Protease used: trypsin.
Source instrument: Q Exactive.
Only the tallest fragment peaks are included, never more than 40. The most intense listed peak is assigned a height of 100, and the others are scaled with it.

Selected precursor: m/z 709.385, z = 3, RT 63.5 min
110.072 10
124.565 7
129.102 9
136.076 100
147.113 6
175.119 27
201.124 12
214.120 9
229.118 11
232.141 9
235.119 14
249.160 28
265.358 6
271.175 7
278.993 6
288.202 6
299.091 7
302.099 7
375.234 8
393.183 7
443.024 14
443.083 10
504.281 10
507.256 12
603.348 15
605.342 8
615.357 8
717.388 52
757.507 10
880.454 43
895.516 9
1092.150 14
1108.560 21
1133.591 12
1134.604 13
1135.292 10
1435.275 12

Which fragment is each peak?
* 136.076 = imm(Y)
* 717.388 = y6
* 880.454 = y7
* 175.119 = y1
* 1108.560 = y9
* 603.348 = y5
* 235.119 = int PH
* 1134.604 = b11 13C
* 1133.591 = b11
* 201.124 = int SI
* 229.118 = int ID
* 504.281 = y4
* 110.072 = imm(H)
* 214.120 = int NV
* 375.234 = y3
* 605.342 = b6
* 271.175 = y2-NH3
* 288.202 = y2

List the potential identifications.
  GSIPHINSVIDIYNVESLR - confident, 99%

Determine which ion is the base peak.
At m/z 136.076 the ion is imm(Y), which denotes the immonium ion of tyrosine.

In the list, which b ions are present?
b6 and b11.